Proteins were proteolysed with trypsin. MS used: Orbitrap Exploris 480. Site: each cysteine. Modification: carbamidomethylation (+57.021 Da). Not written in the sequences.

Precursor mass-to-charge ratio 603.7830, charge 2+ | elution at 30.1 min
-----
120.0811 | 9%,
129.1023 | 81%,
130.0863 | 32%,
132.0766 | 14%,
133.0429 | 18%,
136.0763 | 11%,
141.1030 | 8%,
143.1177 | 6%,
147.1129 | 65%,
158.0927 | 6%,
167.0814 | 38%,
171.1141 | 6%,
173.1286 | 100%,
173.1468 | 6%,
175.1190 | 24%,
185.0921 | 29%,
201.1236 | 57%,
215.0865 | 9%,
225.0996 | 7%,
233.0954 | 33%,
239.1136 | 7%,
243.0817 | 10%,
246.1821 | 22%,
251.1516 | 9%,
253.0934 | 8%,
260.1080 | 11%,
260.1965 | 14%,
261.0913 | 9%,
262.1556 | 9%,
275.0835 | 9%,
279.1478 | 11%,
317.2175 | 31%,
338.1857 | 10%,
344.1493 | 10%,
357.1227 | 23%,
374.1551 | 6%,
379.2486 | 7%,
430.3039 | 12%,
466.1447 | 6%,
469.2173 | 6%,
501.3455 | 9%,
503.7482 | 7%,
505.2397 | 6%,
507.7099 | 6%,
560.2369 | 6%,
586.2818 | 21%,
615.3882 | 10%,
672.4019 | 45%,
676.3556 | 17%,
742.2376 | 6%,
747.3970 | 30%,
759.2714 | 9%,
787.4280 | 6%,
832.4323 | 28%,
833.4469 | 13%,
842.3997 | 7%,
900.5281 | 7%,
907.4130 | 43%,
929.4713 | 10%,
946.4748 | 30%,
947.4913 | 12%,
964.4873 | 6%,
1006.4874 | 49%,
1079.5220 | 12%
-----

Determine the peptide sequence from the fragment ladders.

From precursor m/z 603.7830 and charge 2+, the neutral mass comes to 1205.551 Da.

For the y series, read from the C-terminus and start from water plus a proton (19.018):
y1 147.1129: +128.0951 = K
y2 246.1821: +99.0692 = V
y3 317.2175: +71.0354 = A
y4 430.3039: +113.0864 = L/I
y5 501.3455: +71.0416 = A
y6 615.3882: +114.0427 = N
y7 672.4019: +57.0137 = G
y8 832.4323: +160.0304 = C(+57.02)
y9 946.4748: +114.0425 = N
Subtracting the last y ion from MH+: 260.08 = perhaps E + M (order unknown)

These singly charged ions give only part of the sequence: [gap 260.08]NCGNALAVK. Leu and Ile weigh the same, so both are written L.

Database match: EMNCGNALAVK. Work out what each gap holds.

260.08: EM, 260.083 by calculation
Peptide mass: 1205.553 Da (calculated).

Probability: 0.99
Fragment matches: 129.1023 is y(1)-H2O | 130.0863 is y(1)-NH3 | 133.0429 is imm. C(cam) | 147.1129 is y(1) | 233.0954 is a(2) | 243.0817 is b(2)-H2O | 246.1821 is y(2) | 261.0913 is b(2) | 317.2175 is y(3) | 357.1227 is b(3)-H2O | 430.3039 is y(4) | 501.3455 is y(5) | 615.3882 is y(6) | 672.4019 is y(7) | 832.4323 is y(8) | 946.4748 is y(9)